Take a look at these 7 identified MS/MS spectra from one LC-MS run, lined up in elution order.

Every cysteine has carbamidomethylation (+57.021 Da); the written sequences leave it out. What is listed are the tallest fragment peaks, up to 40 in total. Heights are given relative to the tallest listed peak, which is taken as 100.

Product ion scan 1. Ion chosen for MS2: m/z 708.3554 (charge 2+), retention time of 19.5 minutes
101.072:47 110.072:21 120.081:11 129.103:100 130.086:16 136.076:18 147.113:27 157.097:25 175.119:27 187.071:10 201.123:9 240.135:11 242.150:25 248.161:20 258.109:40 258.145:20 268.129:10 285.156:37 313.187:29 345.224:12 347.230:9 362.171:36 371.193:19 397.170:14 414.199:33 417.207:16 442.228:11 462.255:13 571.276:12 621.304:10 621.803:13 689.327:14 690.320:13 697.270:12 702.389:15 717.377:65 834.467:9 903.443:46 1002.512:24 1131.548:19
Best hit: [Carbamyl]-IQEVGEPSKEEK
Confidence in the match: 99%
Modifications: carbamylation on the N-terminus; Cleavages seen: 6 of 11; Organism: Homo sapiens
Fragment ions:
y1 147.113
y6 717.377
y8 903.443
y9 1002.512
y10 1131.548
b1 157.097
b2 285.156
b3 414.199
y1-17 130.086
y2-18 258.145
y11-18^2 621.304
b2-17 268.129
b3-17 397.170
a1 129.103
int(GE) 187.071
int(QE) 258.109
int(PSK) 313.187
int(EPSK) 442.228
int(PSKEE) 571.276
imm(Q) 101.072
y11-18^2 13C 621.803

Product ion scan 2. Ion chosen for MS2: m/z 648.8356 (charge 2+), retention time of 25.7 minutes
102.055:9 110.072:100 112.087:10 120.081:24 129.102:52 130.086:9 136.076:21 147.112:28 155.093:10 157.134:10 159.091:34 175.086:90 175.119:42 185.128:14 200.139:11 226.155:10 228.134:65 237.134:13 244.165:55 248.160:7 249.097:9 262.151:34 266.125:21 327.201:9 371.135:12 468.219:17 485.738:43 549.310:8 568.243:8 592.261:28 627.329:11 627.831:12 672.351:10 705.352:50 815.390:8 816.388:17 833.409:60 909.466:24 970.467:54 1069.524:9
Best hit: [Carbamyl]-ALVHQLSNESR
Confidence in the match: 99%
Modifications: carbamylation on the N-terminus; Cleavages seen: 6 of 10; Organism: Homo sapiens
Fragment ions:
y1 175.119
y2 262.151
y6 705.352
y7 833.409
y8 970.467
y8^2 485.738
b2 228.134
b3 327.201
y7-17 816.388
a2 200.139
int(VH) 237.134
int(HQ) 266.125
imm(E) 102.055
imm(H) 110.072
imm(R-17) 112.087

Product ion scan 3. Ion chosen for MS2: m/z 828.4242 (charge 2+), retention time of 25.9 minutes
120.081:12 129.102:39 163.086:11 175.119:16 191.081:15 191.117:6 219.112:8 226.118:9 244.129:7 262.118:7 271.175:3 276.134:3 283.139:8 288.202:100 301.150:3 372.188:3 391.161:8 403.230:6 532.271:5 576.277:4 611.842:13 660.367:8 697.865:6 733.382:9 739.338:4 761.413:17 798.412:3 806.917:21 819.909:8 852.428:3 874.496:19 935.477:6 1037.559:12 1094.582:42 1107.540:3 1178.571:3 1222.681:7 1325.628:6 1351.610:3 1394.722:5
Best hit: [Carbamyl]-FAGDKGYLTKEDLR
Confidence in the match: 99%
Modifications: carbamylation on the N-terminus; Cleavages seen: 12 of 13; Organism: Homo sapiens
Fragment ions:
y1 175.119
y2 288.202
y3 403.230
y4 532.271
y5 660.367
y6 761.413
y7 874.496
y8 1037.559
y9 1094.582
y10 1222.681
y10^2 611.842
y12 1394.722
y12^2 697.865
y13^2 733.382
b1 191.081
b2 262.118
y2-17 271.175
b10-17 1107.540
b12-17 1351.610
a1 163.086
parent-17^2 819.909
int(DK) 244.129
int(GDK) 301.150
int(AGDK) 372.188
imm(F) 120.081

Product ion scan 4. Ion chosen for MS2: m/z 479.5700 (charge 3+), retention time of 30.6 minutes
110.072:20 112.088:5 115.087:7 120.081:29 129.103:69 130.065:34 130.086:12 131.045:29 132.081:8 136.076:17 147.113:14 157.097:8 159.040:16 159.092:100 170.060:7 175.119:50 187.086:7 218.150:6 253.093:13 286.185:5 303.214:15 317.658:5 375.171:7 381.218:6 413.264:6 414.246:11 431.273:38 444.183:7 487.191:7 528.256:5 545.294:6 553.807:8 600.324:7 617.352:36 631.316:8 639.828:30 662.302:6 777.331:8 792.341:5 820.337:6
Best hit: [Carbamyl]-DGDRFWWQKR
Confidence in the match: 90%
Modifications: carbamylation on the N-terminus; Cleavages seen: 7 of 9; Organism: Homo sapiens
Fragment ions:
y1 175.119
y2 303.214
y3 431.273
y4 617.352
y7^2 553.807
y9^2 639.828
b1 159.040
b4 487.191
b6 820.337
y2-17 286.185
y3-18 413.264
y3-17 414.246
y4-17 600.324
y7-17^2 545.294
y9-17^2 631.316
a1 131.045
a6 792.341
imm(R-17) 112.088
imm(F) 120.081
imm(W) 159.092

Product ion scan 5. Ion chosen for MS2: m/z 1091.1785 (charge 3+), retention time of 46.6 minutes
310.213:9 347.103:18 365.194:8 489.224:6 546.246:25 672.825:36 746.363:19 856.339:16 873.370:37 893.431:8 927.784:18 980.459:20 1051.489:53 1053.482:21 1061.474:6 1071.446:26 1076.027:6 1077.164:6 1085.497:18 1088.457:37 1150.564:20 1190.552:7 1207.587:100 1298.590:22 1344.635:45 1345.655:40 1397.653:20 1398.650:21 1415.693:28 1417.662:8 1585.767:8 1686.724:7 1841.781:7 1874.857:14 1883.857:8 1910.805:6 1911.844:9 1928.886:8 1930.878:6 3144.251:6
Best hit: [Carbamyl]-RGGICNGDGGTPLVCEGLAHGVASFSLGPCGR
Confidence in the match: 90%
Modifications: carbamylation on the N-terminus; Cleavages seen: 15 of 31; Organism: Homo sapiens
Fragment ions:
y4 489.224
y5 546.246
y7 746.363
y8 893.431
y9 980.459
y10 1051.489
y11 1150.564
y12 1207.587
y13 1344.635
y13^2 672.825
y14 1415.693
y16 1585.767
y18 1874.857
b8 873.370
b11 1088.457
b13 1298.590
b14 1397.653
b16 1686.724
b21^2 1061.474
y12-17 1190.552
y14-17 1398.650
b8-17 856.339
b11-17 1071.446
parent-17^3 1085.497
int(PLV) 310.213
int(CEG) 347.103
int(AHGV) 365.194

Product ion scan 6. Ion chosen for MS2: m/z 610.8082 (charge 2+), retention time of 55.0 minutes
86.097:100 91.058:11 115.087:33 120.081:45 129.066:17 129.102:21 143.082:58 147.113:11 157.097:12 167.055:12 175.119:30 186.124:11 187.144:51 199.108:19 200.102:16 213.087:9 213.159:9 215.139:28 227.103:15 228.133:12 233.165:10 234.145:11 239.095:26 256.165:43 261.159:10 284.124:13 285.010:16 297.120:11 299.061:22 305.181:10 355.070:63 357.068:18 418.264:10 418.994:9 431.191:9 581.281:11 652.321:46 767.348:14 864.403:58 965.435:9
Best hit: [Carbamyl]-VLTPDAFVCR
Confidence in the match: 99%
Modifications: carbamylation on the N-terminus; Cleavages seen: 7 of 9; Organism: Homo sapiens
Fragment ions:
y1 175.119
y4 581.281
y5 652.321
y6 767.348
y7 864.403
y8 965.435
b1 143.082
b2 256.165
a1 115.087
int(LT-28) 187.144
int(TP) 199.108
int(PD) 213.087
int(LT) 215.139
int(PDA) 284.124
int(PDAF) 431.191
imm(L/I) 86.097
imm(F) 120.081

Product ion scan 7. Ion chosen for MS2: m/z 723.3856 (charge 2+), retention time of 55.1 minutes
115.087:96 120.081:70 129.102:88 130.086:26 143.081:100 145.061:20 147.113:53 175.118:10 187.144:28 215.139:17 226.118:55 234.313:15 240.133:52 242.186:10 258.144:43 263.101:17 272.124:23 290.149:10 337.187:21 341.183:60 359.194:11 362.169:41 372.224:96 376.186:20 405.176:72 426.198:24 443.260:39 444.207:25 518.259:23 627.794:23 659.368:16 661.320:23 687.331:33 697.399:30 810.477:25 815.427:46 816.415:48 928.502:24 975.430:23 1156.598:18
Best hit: [Carbamyl]-VFDLLKDEAPQK
Confidence in the match: 99%
Modifications: carbamylation on the N-terminus; Cleavages seen: 9 of 11; Organism: Homo sapiens
Fragment ions:
y1 147.113
y3 372.224
y4 443.260
y6 687.331
y7 815.427
y8 928.502
b1 143.081
b2 290.149
b3 405.176
b4 518.259
y1-18 129.102
y1-17 130.086
y2-17 258.144
a1 115.087
int(PQ) 226.118
int(LK) 242.186
int(FD) 263.101
int(FDL) 376.186
int(EAPQ) 426.198
int(KDEA) 444.207
imm(F) 120.081

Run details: This one is from Homo sapiens. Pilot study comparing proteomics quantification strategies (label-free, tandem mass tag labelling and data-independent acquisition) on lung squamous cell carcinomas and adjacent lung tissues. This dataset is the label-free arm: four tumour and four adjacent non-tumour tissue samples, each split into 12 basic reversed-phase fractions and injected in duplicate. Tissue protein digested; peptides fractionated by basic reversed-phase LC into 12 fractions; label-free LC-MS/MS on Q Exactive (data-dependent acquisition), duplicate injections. Sample conditions: material: lung tissue; clinical group: lung squamous cell carcinoma tumor; method: label-free LC-MS/MS, Q Exactive, basic reversed-phase fractionation; fraction: bRPLC fraction 11. Proteins were proteolysed with trypsin. MS/MS fragmentation: HCD.